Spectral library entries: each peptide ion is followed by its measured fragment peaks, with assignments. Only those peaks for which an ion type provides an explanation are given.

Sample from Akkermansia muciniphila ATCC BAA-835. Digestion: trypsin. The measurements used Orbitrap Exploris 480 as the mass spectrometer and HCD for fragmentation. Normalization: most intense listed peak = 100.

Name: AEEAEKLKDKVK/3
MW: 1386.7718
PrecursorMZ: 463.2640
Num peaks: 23
102.055 26 imm(E)
129.102 48 y1-H2O
130.086 10 y1-NH3
147.113 23 y1
173.092 77 a2
201.087 48 b2
246.181 9 y2
330.129 6 b3
374.276 12 y3
429.791 9 y7^2
471.294 5 y4-H2O
485.307 14 y8-H2O^2
489.298 10 y4
494.318 7 y8^2
520.828 5 y9-H2O^2
529.831 35 y9^2
585.348 59 y10-H2O^2
594.353 100 y10^2
617.397 11 y5
649.870 29 y11-H2O^2
658.875 39 y11^2
730.483 14 y6
858.581 6 y7
P(correct): 99%

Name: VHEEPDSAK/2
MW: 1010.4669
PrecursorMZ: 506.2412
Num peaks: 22
110.071 11 imm(H)
129.102 11 y1-H2O
130.087 6 y1-NH3
147.113 15 y1
209.140 12 a2
218.150 5 y2
237.135 39 b2
267.108 5 internal HE
305.182 17 y3
366.178 10 b3
396.152 3 internal HEE
447.703 3 y8-H2O^2
456.707 100 y8^2
495.218 8 b4
497.233 5 precursor-H2O^2
517.261 26 y5
628.294 7 y6-H2O
646.302 11 y6
707.302 4 b6
757.338 11 y7-H2O
775.348 58 y7
912.407 4 y8
P(correct): 99%